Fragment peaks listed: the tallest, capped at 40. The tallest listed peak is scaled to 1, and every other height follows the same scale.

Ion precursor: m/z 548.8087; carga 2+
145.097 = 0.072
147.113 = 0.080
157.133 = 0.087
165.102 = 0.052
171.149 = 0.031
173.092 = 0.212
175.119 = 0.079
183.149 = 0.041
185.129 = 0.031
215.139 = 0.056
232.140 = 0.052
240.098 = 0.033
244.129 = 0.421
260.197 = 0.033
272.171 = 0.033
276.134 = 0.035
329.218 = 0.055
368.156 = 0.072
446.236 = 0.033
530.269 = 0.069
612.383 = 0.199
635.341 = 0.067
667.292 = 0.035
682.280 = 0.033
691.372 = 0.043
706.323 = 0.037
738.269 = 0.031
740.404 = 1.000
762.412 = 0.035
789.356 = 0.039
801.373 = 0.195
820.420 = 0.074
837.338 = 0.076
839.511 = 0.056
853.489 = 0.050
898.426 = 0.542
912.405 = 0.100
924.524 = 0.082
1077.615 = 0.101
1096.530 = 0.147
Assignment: TAAIPINGSPR
Confidence in the match: 99%
Not ruled out: -
Modifications: none; Molecular formula: C47H81N15O15; Matched intensity: 47%; Bond coverage: 6 of 10; Protein match: Retinoblastoma-associated protein (Rb1, P13405); Location: 235-245; Taxon: Mus musculus; Precursor neutral mass: 1095.603 Da
Fragment ions: y(7) (740.404) | b(3) (244.129) | b(2) (173.092) | int(AI-CO) (157.133) | y(9) (924.524) | y(1) (175.119) | a(2) (145.097) | y(5) (530.269) | y(8) (853.489) | y(2) (272.171) | int(AI) (185.129)

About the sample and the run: Sample origin: Mus musculus. Experimental condition: material: RNA pull-down eluate from differentiated neuronal cell lysate; extract: desthiobiotinylated RNA affinity purification. Protein digestion was performed with trypsin. Instrument for these spectra: Q Exactive HF. The software merged each recognised isotope cluster into one peak at charge 1.